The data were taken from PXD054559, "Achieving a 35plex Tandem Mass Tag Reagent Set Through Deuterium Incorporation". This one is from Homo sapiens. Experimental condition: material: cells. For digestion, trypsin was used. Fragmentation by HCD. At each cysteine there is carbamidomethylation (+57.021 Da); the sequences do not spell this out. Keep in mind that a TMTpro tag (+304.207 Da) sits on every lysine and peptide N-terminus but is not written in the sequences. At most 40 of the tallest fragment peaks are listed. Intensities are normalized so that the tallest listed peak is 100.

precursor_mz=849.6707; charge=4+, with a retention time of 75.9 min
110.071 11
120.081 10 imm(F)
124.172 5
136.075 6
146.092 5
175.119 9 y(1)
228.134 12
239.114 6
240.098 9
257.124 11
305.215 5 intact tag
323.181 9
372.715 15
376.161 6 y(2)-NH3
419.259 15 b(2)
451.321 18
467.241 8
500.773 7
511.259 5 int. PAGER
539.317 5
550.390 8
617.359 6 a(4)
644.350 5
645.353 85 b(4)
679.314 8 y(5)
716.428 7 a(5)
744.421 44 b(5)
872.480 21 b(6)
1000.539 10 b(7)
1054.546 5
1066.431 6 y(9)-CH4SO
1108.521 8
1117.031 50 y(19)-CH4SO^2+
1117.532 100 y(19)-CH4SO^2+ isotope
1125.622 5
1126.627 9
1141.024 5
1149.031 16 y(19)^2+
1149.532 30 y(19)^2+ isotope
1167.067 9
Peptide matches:
#1 GGPEVQQVPAGERPLWFICSGM[Oxidation]GTQW[Dioxidation]R [35%]